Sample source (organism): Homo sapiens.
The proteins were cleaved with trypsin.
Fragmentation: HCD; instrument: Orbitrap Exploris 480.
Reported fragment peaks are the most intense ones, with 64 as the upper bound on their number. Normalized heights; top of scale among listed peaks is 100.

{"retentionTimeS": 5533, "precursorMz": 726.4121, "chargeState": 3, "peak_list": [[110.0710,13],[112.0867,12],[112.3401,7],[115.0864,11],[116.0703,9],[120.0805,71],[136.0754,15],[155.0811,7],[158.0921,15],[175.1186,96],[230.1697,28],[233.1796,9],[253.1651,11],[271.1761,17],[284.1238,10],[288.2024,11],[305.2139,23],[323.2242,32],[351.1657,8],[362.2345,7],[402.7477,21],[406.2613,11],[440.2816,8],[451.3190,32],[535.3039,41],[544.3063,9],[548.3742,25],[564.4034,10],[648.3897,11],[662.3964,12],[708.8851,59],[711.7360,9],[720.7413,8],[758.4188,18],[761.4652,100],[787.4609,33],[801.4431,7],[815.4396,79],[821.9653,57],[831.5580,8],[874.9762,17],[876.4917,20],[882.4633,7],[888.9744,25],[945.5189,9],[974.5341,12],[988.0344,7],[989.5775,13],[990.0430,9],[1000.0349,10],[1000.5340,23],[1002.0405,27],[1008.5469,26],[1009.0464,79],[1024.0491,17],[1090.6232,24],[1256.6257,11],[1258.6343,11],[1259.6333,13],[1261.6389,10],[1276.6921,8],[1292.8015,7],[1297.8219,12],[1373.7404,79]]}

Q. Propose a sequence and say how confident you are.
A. [+304.2071]-TELRPGETLN[+0.9840]VNFLLR
ID confidence: confident, 99%

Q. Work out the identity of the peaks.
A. 175.1186 y1; 288.2024 y2; 662.3964 y5; 761.4652 y6; 876.4917 y7; 989.5775 y8; 1090.6232 y9; 1276.6921 y11; 1373.7404 y12; 821.9653 y14²⁺; 406.2613 b1; 535.3039 b2; 648.3897 b3; 402.7477 b4²⁺; 544.3063 b7²⁺; 708.8851 b10²⁺; 758.4188 b11²⁺; 815.4396 b12²⁺; 888.9744 b13²⁺; 945.5189 b14²⁺; 158.0921 y1-NH3; 271.1761 y2-NH3; 787.4609 b4-NH3; 720.7413 prec-NH3³⁺; 155.0811 int. PG; 284.1238 int. PGE; 112.0867 imm(R-NH3); 120.0805 imm(F); 305.2139 cleaved tag

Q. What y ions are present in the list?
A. y1, y2, y5, y6, y7, y8, y9, y11, y12 and y14.

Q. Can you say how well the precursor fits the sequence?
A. -1.5 ppm, based on a calculated m/z of 726.4132.